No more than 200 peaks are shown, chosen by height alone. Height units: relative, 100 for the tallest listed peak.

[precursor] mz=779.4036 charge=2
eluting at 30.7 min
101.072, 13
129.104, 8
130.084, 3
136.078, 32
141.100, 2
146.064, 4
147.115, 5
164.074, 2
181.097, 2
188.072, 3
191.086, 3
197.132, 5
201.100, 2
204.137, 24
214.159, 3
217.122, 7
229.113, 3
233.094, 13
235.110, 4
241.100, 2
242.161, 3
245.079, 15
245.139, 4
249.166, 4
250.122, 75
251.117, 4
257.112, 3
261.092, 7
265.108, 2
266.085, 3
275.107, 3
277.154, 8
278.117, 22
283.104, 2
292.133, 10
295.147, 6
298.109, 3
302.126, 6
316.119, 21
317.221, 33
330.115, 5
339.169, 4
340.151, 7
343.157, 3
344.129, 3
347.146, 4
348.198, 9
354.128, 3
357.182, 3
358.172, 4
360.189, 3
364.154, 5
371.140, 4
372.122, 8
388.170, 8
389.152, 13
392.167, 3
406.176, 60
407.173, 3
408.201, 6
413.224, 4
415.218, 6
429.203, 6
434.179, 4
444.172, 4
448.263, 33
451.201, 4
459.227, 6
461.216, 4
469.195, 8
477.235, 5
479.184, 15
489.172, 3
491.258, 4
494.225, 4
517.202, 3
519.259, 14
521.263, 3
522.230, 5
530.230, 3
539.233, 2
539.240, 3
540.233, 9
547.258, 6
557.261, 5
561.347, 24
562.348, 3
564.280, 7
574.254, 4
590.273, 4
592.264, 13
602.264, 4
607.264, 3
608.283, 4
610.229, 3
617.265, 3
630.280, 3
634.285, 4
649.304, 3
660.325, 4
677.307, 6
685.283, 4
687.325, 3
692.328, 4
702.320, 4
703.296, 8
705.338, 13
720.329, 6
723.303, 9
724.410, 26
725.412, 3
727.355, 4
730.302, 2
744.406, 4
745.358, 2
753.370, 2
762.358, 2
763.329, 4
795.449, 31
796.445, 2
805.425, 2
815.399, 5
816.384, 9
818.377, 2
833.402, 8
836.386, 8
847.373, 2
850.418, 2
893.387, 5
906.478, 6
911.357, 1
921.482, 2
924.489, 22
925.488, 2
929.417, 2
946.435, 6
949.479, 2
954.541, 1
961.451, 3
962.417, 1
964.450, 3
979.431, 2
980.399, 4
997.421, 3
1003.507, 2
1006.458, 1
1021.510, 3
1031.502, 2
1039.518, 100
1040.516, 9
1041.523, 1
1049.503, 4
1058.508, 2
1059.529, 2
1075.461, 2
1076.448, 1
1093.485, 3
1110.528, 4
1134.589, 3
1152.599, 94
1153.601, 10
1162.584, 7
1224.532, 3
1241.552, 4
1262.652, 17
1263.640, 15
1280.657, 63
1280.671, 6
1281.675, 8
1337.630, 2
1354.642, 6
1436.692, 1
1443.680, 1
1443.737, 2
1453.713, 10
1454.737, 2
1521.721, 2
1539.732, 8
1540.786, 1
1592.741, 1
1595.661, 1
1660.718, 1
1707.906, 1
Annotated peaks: 147.12 (y1 +K), 204.14 (y2 +G), 317.22 (y3 +L), 448.26 (y4 +M), 561.35 (y5 +L), 724.41 (y6 +Y), 795.45 (y7 +A), 924.49 (y8 +E), 1039.52 (y9 +D), 1152.60 (y10 +I), 1280.66 (y11 +Q), 1443.74 (y12 +Y), 278.12 (b2 +NY), 406.18 (b3 +Q), 519.26 (b4 +I), 634.29 (b5 +D), 763.33 (b6 +E), 997.42 (b8 +AY), 1110.53 (b9 +L), 1241.55 (b10 +M), 1354.64 (b11 +L), 129.10 (y1-H2O), 130.08 (y1-NH3), 906.48 (y8-H2O), 1021.51 (y9-H2O), 1134.59 (y10-H2O), 1262.65 (y11-H2O), 261.09 (b2-NH3), 388.17 (b3-H2O), 389.15 (b3-NH3), 617.27 (b5-NH3), 979.43 (b8-H2O), 980.40 (b8-NH3), 1093.49 (b9-NH3), 1224.53 (b10-NH3), 1337.63 (b11-NH3), 250.12 (a2), 491.26 (a4), 235.11 (int. AY), 245.08 (int. DE), 249.17 (int. YL-CO), 277.15 (int. YL), 292.13 (int. YQ), 298.11 (int. DEA-H2O), 316.12 (int. DEA), 348.20 (int. AYL), 357.18 (int. QID), 364.15 (int. EAY), 408.20 (int. YLM), 429.20 (int. IDEA), 477.24 (int. EAYL), 479.18 (int. DEAY), 101.07 (imm Q), 136.08 (imm Y), 407.17 (b3 iso1), 562.35 (y5 iso1), 725.41 (y6 iso1), 796.45 (y7 iso1), 925.49 (y8 iso1), 1040.52 (y9 iso1), 1041.52 (y9 iso2), 1153.60 (y10 iso1), 1263.64 (y11-H2O iso1), 1281.68 (y11 iso1)
Best candidate: NYQIDEAYLMLGK (confidence 99%)
Calculated monoisotopic mass: 1556.7545 Da
Mass error: +24.5 ppm
Explained intensity: 67%
Backbone bonds with an ion: 12 of 12
Source protein: SprE (sprE, A1E5T9)
Residues: 115-127
Organism: Flavobacterium johnsoniae

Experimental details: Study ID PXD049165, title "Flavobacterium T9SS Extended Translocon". Biological source: Flavobacterium johnsoniae UW101. Sample conditions: strain: UW101. Protein digestion was performed with trypsin. Instrument used: TripleTOF 5600.